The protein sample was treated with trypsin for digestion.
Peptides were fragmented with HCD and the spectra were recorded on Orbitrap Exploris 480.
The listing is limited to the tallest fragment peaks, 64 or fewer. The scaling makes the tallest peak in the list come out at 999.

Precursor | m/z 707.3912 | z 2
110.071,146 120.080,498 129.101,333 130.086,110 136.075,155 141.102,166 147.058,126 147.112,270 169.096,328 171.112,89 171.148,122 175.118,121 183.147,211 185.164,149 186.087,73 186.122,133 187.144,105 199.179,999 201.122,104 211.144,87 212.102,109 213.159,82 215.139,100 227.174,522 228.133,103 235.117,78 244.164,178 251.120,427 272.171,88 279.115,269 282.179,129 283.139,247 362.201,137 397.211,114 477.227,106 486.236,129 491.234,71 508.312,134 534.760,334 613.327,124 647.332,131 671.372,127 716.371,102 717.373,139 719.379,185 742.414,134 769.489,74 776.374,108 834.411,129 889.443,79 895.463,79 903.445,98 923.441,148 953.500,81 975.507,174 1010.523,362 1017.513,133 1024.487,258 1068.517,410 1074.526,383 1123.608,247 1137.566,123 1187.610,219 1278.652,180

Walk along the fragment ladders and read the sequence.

Charge 2+ and m/z 707.3912 put the neutral mass of the precursor at 1412.768 Da.

y series read C-terminus first; origin at water plus a proton (19.018):
y1 147.112: +128.094 = K
y? 508.312: +361.200 = a stretch that the mass alone does not identify
y? 671.372: +163.060 = Y
y? 742.414: +71.042 = A
y? 889.443: +147.029 = M(+15.99)
y? 1017.513: +128.070 = a gap that may be Q, or A + G (this step gives no order)
y? 1074.526: +57.013 = G
y? 1187.610: +113.084 = L/I
What remains between the final y ion and the whole peptide (MH+)? 226.17 = maybe L/I + L/I

What the steps support is <226.17>LG<128.070>M(ox)AY<361.200>K; they leave the rest open. Read L as L or I.

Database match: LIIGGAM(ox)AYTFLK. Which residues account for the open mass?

- LI: calculated 226.168, observed 226.17
- GA: calculated 128.059, observed 128.070
- TFL: calculated 361.200, observed 361.200
Whole peptide: calculated 1412.774 Da, measured 1412.768.

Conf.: 0.99
Fragment matches:
147.112	y1
508.312	y4
671.372	y5
742.414	y6
889.443	y7
1017.513	y9
1074.526	y10
1187.610	y11
227.174	b2
129.101	y1-H2O
130.086	y1-NH3
953.500	y9-CH4SO
1010.523	y10-CH4SO
1123.608	y11-CH4SO
199.179	a2
186.087	internal-GGA
228.133	internal-IGG
120.080	imm(F)
136.075	imm(Y)